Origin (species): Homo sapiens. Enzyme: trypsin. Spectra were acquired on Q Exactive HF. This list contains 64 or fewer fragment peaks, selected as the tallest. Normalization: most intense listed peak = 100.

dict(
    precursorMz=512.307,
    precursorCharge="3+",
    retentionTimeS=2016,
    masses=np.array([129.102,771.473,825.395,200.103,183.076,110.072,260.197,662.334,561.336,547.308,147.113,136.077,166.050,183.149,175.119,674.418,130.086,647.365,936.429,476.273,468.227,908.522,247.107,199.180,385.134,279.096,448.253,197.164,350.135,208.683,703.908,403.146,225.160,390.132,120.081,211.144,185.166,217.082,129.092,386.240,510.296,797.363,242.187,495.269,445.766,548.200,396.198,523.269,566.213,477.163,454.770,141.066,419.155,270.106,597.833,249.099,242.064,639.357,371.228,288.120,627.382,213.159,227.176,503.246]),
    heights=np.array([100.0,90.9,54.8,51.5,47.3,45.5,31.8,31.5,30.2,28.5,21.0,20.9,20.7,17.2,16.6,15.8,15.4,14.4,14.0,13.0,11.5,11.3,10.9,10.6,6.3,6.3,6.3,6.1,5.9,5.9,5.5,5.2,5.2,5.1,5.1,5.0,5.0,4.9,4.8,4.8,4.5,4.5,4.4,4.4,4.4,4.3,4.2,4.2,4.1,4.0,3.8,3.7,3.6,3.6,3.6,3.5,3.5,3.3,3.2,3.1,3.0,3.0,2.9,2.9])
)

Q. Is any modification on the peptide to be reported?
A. Nope.

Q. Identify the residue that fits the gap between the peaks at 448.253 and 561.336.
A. The residue mass of leucine or isoleucine (L/I) is 113.084, which matches the gap of 113.083.

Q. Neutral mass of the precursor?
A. That works out to 1533.899 Da: (m/z − 1.00728) × 3.

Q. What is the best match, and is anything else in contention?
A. KLVGTQHPLLTTAR, 99%

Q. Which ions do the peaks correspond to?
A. immonium H = 110.07; y1 = 175.12; b2-NH3 = 225.16; b2 = 242.19; int LVGT = 371.23; y7²⁺ = 386.24; y8-H2O²⁺ = 445.77; y4 = 448.25; y8²⁺ = 454.77; y5 = 561.34; y11²⁺ = 597.83; b6 = 627.38; y12²⁺ = 647.37; y6 = 674.42; y13²⁺ = 703.91; y7 = 771.47